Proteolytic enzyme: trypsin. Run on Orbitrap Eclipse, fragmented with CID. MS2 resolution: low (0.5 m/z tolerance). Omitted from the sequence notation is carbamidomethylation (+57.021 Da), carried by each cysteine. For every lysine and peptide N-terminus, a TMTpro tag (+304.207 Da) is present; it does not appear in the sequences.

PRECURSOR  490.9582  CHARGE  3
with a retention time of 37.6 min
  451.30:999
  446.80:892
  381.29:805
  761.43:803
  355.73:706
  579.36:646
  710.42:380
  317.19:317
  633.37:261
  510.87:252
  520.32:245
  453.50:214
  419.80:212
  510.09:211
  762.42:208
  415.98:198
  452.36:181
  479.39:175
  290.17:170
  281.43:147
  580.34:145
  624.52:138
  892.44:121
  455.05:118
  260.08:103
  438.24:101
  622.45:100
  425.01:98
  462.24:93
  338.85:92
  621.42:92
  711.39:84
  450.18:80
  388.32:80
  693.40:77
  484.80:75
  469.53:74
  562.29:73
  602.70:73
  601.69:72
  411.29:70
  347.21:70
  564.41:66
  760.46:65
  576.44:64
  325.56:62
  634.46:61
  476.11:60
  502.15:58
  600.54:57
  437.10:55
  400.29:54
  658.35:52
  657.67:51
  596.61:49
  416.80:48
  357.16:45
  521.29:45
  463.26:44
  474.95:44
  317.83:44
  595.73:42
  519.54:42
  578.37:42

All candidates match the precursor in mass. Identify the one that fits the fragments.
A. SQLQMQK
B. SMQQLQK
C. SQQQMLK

A
b and y ion matches: 11 for A, 6 for B and 4 for C.

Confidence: near certain
Peak labels: y1 451.30, y2 579.36, y2 2+ 290.17, y3 710.42, y3 2+ 355.73, y4 2+ 419.80, b2 520.32, b3 633.37, b3 2+ 317.19, b4 761.43, b4 2+ 381.29, b5 892.44, b5 2+ 446.80, b6 2+ 510.87, y2-NH3 562.29, y3-NH3 693.40, y1 iso1 452.36, b2 iso1 521.29, y2 iso1 580.34, b3 iso1 634.46, y3 iso1 711.39, b4 iso1 762.42